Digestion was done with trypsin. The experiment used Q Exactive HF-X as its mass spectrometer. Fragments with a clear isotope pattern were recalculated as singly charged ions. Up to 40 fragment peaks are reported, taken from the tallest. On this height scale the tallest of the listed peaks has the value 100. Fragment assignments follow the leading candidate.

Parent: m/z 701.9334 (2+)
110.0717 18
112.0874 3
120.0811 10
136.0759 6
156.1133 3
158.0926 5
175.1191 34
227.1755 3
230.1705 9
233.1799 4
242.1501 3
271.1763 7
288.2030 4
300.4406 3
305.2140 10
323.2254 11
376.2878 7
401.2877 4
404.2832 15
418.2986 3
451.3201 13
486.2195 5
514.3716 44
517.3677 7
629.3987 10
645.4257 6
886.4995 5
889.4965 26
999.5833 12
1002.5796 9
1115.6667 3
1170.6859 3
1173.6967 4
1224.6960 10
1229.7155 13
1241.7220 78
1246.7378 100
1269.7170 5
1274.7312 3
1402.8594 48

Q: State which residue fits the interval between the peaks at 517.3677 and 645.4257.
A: gap=128.0580; residue=glutamine (Q); residue mass=128.0586

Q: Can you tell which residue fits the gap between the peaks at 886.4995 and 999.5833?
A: Here the gap is 113.0838, a match for leucine or isoleucine (L/I) with its residue mass of 113.0841.

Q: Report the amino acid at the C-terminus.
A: Arginine, i.e. R.

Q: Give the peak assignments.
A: 175.1191 [y1 +R], 288.2030 [y2 +L], 401.2877 [y3 +L], 514.3716 [y4 +I], 629.3987 [y5 +D], 886.4995 [y7 +QE], 999.5833 [y8 +L], 404.2832 [b1 +[TMTpro]-V], 517.3677 [b2 +L], 645.4257 [b3 +Q], 889.4965 [b5 +ED], 1002.5796 [b6 +I], 1115.6667 [b7 +L], 158.0926 [y1-NH3], 271.1763 [y2-NH3], 376.2878 [a1], 1402.8594 [precursor], 486.2195 [internal-LQED], 112.0874 [R-NH3 immonium], 305.2140 [intact tag]

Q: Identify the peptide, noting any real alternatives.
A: [TMTpro]-VLQEDILLR (0.99)

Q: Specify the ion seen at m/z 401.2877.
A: m/z 401.2877 corresponds to y3, i.e. the last 3 residues (LLR), charge 1+.